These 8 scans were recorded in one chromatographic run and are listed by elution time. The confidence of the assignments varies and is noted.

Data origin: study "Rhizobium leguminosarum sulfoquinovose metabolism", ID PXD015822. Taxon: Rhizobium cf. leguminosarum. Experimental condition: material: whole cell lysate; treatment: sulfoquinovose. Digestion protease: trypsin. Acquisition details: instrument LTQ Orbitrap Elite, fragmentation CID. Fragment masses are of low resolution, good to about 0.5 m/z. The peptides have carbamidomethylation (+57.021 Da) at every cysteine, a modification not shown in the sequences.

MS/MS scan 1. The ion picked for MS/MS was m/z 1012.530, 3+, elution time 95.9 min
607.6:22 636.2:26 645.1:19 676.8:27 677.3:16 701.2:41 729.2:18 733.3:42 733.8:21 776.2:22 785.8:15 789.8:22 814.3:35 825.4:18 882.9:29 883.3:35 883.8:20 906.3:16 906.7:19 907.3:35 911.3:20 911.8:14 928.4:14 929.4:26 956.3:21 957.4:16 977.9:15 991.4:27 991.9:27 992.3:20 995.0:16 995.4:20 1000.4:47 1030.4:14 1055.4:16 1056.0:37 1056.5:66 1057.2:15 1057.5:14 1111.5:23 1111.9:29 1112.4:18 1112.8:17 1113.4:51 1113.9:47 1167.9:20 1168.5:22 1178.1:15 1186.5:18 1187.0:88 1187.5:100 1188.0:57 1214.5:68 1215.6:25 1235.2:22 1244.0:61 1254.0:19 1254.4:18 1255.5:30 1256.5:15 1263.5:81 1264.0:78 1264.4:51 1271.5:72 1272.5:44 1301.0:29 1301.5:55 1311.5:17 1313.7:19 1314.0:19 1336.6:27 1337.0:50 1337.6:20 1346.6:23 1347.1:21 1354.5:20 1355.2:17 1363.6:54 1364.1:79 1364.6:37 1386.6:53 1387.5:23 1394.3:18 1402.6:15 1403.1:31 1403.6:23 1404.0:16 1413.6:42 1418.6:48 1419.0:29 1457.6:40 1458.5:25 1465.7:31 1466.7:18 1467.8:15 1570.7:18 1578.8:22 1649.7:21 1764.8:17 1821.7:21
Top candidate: PLVTVGDEVNRGDILADGPSTDLGDLALGR
Probability correct: 90%
Other candidates: none
Bonds covered: 19 of 29
Ion assignments: 636.2 = y13++; 676.8 = b13++; 701.2 = y7; 729.2 = y15++; 733.3 = b14++; 785.8 = y16++; 789.8 = b15++; 814.3 = y8; 825.4 = b16++; 883.3 = b17++; 911.3 = b18++ or y9-H2O; 928.4 = y19++; 929.4 = y9; 1030.4 = y10; 1111.9 = b22++; 1113.4 = y22++; 1167.9 = b23++; 1214.5 = y12; 1215.6 = y12 iso1; 1235.2 = y24++; 1254.0 = b25++; 1263.5 = y25++; 1271.5 = y13; 1272.5 = y13 iso1; 1346.6 = b27++; 1364.1 = y27++; 1386.6 = y14; 1387.5 = y14 iso1; 1403.1 = b28++; 1413.6 = y28++; 1457.6 = y15; 1458.5 = y15 iso1; 1465.7 = b14; 1466.7 = b14 iso1; 1570.7 = y16; 1578.8 = b15; 1649.7 = b16; 1764.8 = b17; 1821.7 = b18

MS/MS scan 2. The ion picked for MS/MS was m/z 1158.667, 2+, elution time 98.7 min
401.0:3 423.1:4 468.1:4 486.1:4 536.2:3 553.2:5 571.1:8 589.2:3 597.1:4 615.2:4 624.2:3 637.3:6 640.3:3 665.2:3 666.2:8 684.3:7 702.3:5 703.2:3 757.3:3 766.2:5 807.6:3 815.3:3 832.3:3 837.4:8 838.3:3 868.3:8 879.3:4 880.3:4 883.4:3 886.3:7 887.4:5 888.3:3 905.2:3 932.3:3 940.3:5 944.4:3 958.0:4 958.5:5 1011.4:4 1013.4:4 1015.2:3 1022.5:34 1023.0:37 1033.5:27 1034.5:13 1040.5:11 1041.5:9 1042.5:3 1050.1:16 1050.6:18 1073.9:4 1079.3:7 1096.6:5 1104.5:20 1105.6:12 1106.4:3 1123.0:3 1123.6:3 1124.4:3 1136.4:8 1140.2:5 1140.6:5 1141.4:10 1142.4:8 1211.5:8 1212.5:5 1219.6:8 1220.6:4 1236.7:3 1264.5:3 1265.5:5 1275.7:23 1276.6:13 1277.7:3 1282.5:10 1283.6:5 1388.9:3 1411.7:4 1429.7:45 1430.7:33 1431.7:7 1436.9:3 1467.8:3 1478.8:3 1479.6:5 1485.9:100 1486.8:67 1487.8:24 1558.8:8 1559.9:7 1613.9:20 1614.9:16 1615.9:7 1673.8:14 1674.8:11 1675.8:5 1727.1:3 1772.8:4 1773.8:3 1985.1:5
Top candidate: TDAISTLKPIPVTVLTGYLGAGK as its M+1 isotope
Probability correct: 99%
Other candidates: none
Bonds covered: 10 of 22
Ion assignments: 571.1 = b6-H2O; 589.2 = b6; 665.2 = y7; 684.3 = b7-H2O; 702.3 = b7; 703.2 = b7 iso1; 807.6 = y16++; 879.3 = y9; 958.0 = y19++; 1022.5 = b10-H2O; 1040.5 = b10; 1041.5 = b10 iso1; 1050.6 = y21++; 1219.6 = b12-NH3; 1220.6 = b12-NH3 iso1; 1236.7 = b12; 1275.7 = y13; 1276.6 = y13 iso1; 1388.9 = y14; 1436.9 = b14; 1467.8 = y15-H2O; 1485.9 = y15; 1486.8 = y15 iso1; 1613.9 = y16; 1614.9 = y16 iso1; 1727.1 = y17

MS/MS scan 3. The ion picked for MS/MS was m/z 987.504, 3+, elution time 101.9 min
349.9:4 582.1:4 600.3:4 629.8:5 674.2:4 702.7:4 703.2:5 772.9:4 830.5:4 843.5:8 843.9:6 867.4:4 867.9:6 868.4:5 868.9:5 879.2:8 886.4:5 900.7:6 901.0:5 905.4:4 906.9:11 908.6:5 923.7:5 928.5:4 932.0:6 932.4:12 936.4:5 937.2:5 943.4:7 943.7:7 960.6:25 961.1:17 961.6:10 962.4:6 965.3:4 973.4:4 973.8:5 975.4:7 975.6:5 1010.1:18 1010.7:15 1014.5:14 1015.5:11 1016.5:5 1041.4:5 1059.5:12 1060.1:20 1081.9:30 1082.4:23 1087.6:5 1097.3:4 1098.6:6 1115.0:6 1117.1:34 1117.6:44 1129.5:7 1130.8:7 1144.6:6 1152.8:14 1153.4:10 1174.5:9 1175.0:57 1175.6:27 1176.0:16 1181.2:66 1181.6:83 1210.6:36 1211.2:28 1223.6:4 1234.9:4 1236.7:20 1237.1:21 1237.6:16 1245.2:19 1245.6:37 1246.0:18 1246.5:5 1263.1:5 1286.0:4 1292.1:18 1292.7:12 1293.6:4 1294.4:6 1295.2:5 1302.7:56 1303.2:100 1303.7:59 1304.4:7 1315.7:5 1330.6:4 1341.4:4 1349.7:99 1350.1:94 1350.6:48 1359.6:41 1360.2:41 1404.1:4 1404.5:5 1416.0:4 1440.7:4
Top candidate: N[Deamidated]QIDQGADVVYAAAGATGLGVLQTAADNKK
Probability correct: 35%
Other candidates: NQIDQ[Deamidated]GADVVYAAAGATGLGVLQTAADNKK (confidence 15%); NQIDQGADVVYAAAGATGLGVLQTAADN[Deamidated]KK (confidence 15%); NQ[Deamidated]IDQGADVVYAAAGATGLGVLQTAADNKK (confidence 10%); none of these (confidence 25%)
The site of the modification is ambiguous.
Ion assignments under the best match: 600.3 = b5; 879.2 = y19++; 906.9 = y28+++; 960.6 = y20++; 1010.1 = y21++; 1041.4 = b10; 1060.1 = y22++; 1087.6 = y10; 1117.1 = y23++; 1144.6 = y11; 1152.8 = y24++; 1181.6 = y25++; 1245.6 = y26++; 1302.7 = y27++; 1359.6 = y28++

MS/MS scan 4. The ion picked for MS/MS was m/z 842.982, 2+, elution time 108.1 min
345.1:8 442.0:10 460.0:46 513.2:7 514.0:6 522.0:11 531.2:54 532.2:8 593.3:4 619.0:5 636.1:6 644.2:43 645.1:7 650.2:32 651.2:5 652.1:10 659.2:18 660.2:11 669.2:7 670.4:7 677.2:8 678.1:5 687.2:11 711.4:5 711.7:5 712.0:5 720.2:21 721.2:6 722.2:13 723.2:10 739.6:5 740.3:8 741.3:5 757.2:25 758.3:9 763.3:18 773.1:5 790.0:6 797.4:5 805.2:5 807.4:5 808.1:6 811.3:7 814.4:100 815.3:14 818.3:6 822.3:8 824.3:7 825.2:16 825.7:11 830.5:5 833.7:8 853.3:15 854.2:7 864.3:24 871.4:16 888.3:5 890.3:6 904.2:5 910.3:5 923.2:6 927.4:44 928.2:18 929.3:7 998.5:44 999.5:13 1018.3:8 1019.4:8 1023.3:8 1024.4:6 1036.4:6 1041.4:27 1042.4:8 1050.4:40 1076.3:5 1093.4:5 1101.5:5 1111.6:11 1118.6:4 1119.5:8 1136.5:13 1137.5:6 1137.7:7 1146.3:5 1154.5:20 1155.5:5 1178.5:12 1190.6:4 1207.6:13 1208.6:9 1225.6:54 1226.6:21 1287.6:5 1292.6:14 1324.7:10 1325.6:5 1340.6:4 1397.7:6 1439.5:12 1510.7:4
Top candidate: STTAVNLALGLLAN[Deamidated]GLR
Probability correct: 80%
Other candidates: none of these (confidence 20%)
Ion assignments: 345.1 = y3; 442.0 = b5-H2O or y4-H2O; 460.0 = y4 or b5; 513.2 = y5-H2O; 531.2 = y5; 532.2 = y5 iso1; 644.2 = y6; 645.1 = y6 iso1; 659.2 = a7; 669.2 = b7-H2O; 687.2 = b7; 757.2 = y7; 758.3 = b8; 797.4 = y8-NH3; 814.4 = y8; 815.3 = y8 iso1; 833.7 = precursor-H2O++; 853.3 = b9-H2O; 854.2 = b9-H2O iso1; 871.4 = b9; 927.4 = y9; 928.2 = y9 iso1; 998.5 = y10; 999.5 = y10 iso1; 1041.4 = b11; 1042.4 = b11 iso1; 1111.6 = y11; 1136.5 = b12-H2O; 1154.5 = b12; 1155.5 = b12 iso1; 1207.6 = b13-H2O; 1225.6 = y12; 1226.6 = y12 iso1; 1324.7 = y13; 1325.6 = y13 iso1; 1340.6 = b14; 1397.7 = b15; 1510.7 = b16

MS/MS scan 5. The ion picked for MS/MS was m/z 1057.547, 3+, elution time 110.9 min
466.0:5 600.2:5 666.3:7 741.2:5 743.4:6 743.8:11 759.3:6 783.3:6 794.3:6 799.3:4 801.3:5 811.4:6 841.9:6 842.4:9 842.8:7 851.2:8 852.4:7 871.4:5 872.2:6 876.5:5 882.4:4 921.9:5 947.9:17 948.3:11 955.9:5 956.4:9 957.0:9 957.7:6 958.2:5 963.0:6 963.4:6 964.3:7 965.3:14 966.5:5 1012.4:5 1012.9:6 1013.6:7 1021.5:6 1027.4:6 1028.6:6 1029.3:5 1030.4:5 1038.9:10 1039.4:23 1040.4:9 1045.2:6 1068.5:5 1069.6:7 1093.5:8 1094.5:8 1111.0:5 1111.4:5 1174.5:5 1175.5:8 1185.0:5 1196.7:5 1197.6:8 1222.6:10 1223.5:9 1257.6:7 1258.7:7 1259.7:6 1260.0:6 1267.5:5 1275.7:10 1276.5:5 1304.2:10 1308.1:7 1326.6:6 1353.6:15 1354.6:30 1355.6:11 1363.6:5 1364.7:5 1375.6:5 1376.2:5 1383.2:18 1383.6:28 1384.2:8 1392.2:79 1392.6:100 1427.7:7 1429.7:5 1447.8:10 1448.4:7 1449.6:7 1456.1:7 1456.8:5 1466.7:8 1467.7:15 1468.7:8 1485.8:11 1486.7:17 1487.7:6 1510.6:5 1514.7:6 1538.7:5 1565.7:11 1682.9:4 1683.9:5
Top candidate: AWQPASGLHPVLPIN[Deamidated]TPLTFDIYDTWSK as its M+2 isotope
Probability correct: 75%
Other candidates: AWQPASGLHPVLPINTPLTFDIYDTWSK as its M+3 isotope (confidence 15%)
The 1 Da shift has two readings: isotope or deamidation.
Ion assignments under the best match: 799.3 = y6; 811.4 = b8; 842.4 = b16++ or y14-H2O++; 948.3 = b9; 956.4 = y16++; 1012.9 = y17++; 1111.0 = y19++; 1174.5 = y9; 1257.6 = b12; 1275.7 = y10; 1308.1 = y23++; 1354.6 = b13; 1355.6 = b13 iso1; 1383.2 = y25-H2O++; 1392.6 = y25++; 1456.1 = y26++; 1467.7 = b14 or y12-H2O; 1485.8 = y12; 1565.7 = b15-NH3; 1683.9 = b16

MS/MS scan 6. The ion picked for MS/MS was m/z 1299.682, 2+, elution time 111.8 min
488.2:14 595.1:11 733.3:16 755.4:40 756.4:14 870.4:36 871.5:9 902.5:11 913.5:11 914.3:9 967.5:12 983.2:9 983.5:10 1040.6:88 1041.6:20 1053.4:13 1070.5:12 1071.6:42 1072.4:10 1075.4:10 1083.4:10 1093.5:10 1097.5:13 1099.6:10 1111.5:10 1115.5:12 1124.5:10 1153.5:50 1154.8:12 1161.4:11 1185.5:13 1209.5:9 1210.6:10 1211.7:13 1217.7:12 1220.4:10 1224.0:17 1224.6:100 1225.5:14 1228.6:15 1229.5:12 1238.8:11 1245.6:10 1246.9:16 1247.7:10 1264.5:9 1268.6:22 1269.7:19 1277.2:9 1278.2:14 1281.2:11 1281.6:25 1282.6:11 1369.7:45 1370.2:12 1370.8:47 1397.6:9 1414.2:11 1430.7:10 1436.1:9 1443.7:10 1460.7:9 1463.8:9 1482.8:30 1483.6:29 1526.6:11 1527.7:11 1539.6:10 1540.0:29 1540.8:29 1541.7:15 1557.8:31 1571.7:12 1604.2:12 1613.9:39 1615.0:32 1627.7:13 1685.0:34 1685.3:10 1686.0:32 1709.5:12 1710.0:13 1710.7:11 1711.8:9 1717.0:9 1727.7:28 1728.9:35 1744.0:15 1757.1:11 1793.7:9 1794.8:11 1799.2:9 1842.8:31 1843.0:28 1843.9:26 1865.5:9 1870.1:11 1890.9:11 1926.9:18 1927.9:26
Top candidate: AGGTTVALGNAAMLTDLGIDPAVLVEK as its M+1 isotope
Probability correct: 90%
Other candidates: none
Bonds covered: 13 of 26
Ion assignments: 488.2 = y4; 755.4 = y7; 756.4 = y7 iso1; 870.4 = y8; 871.5 = y8 iso1; 913.5 = b11; 967.5 = b12-NH3; 983.5 = y9; 1040.6 = y10; 1041.6 = y10 iso1; 1097.5 = b13-H2O; 1115.5 = b13; 1153.5 = y11; 1210.6 = b14-H2O; 1211.7 = b14-NH3; 1228.6 = b14; 1229.5 = b14 iso1; 1268.6 = y12; 1269.7 = y12 iso1; 1369.7 = y13; 1482.8 = y14; 1483.6 = y14 iso1; 1557.8 = b17; 1613.9 = y15; 1615.0 = y15 iso1; 1685.0 = y16; 1727.7 = b19; 1728.9 = b19 iso1; 1842.8 = b20; 1870.1 = y18; 1926.9 = y19; 1927.9 = y19 iso1

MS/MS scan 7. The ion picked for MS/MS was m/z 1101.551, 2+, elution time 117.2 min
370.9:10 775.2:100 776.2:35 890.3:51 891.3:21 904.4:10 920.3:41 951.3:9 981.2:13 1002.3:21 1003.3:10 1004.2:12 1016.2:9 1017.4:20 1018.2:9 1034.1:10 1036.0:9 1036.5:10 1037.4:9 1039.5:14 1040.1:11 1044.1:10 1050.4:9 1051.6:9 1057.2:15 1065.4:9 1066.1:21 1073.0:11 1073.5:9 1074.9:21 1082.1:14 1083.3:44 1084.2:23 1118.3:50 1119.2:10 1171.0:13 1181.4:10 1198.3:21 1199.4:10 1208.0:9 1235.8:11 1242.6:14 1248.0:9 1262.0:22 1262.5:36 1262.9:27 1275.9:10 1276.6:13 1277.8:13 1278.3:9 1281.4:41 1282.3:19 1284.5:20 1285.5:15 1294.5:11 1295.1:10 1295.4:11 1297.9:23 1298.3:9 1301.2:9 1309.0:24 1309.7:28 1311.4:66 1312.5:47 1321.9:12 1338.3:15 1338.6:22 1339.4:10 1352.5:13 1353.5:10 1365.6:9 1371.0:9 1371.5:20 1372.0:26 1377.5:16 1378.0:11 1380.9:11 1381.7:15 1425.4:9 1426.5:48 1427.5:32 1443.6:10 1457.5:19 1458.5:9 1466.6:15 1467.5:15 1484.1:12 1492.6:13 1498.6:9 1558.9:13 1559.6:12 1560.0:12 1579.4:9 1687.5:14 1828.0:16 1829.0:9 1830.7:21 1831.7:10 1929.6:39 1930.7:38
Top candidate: DFVFLLNAYDIDPGSYVPR as its M+1 isotope
Probability correct: 99%
Other candidates: none
Bonds covered: 10 of 18
Ion assignments: 775.2 = y7; 776.2 = y7 iso1; 890.3 = y8; 891.3 = y8 iso1; 920.3 = b8; 1003.3 = y9; 1065.4 = b9-H2O; 1083.3 = b9; 1084.2 = b9 iso1; 1118.3 = y10; 1119.2 = y10 iso1; 1181.4 = b10-NH3; 1198.3 = b10; 1199.4 = b10 iso1; 1281.4 = y11; 1282.3 = y11 iso1; 1294.5 = b11-NH3; 1311.4 = b11; 1312.5 = b11 iso1; 1352.5 = y12; 1353.5 = y12 iso1; 1426.5 = b12; 1427.5 = b12 iso1; 1466.6 = y13; 1467.5 = y13 iso1; 1579.4 = y14; 1830.7 = b16; 1831.7 = b16 iso1; 1929.6 = b17; 1930.7 = b17 iso1

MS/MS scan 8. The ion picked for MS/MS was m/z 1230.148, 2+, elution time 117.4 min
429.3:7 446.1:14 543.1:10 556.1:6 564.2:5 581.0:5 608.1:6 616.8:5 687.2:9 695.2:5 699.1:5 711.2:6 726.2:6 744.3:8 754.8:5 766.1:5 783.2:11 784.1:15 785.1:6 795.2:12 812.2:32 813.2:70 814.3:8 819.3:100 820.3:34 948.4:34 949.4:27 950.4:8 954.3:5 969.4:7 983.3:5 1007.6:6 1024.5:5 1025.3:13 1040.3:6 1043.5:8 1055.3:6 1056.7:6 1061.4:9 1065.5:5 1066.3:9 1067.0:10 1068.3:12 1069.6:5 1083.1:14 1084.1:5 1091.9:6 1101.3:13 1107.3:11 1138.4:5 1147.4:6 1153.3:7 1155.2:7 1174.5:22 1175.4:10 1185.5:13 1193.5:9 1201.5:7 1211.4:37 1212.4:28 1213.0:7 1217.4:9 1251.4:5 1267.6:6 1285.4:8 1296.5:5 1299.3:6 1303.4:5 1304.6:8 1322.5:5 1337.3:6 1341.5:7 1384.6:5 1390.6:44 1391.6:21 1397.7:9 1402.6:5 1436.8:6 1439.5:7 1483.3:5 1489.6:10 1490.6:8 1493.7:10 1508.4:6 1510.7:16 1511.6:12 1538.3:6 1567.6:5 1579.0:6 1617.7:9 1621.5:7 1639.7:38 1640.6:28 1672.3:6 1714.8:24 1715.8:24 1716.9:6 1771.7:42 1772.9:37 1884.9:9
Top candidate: LMEAELGPQVSELLEPYLSAIR as its M+1 isotope
Probability correct: 99%
Other candidates: none
Bonds covered: 12 of 21
Ion assignments: 446.1 = y4; 556.1 = b5-H2O; 687.2 = b6; 726.2 = b7-H2O; 744.3 = b7; 813.2 = a8; 819.3 = y7; 820.3 = y7 iso1; 948.4 = y8; 969.4 = b9; 1007.6 = y18++; 1061.4 = y9; 1068.3 = b10; 1138.4 = b11-NH3; 1174.5 = y10; 1175.4 = y10 iso1; 1390.6 = y12; 1391.6 = y12 iso1; 1397.7 = b13; 1489.6 = y13; 1490.6 = y13 iso1; 1510.7 = b14; 1511.6 = b14 iso1; 1617.7 = y14; 1639.7 = b15; 1640.6 = b15 iso1; 1714.8 = y15; 1715.8 = y15 iso1; 1771.7 = y16; 1772.9 = y16 iso1; 1884.9 = y17